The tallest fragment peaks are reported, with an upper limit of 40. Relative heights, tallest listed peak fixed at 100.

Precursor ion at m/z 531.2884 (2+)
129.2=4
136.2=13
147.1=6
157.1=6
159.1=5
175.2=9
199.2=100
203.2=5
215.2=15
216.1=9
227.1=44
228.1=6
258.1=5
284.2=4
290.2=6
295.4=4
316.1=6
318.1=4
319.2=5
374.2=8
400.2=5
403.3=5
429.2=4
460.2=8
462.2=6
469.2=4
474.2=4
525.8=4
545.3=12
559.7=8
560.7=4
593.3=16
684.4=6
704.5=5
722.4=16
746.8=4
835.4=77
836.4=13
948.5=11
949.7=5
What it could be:
  ILLEMWEK: 99%
Molecular formula: C50H80N10O13S
Precursor mass error: -0.4 ppm
Explained intensity: 65%
Bonds covered: 6 of 7
Order taken from the database: W6-E7
Annotated peaks: 147.1 -> y1, 462.2 -> y3, 593.3 -> y4, 722.4 -> y5, 835.4 -> y6, 948.5 -> y7, 227.1 -> b2, 469.2 -> b4, 258.1 -> y2-H2O, 704.5 -> y5-H2O, 199.2 -> a2, 159.1 -> imm W, 836.4 -> y6 M+1, 949.7 -> y7 M+1

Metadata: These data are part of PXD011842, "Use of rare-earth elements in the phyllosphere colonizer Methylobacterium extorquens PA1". Sample species: Methylorubrum extorquens PA1. The sample: strain: PA1; material: bacterial cells. The digestion used trypsin. Instrument = Orbitrap Fusion; fragmentation = HCD. MS2 resolution: low (0.5 m/z tolerance).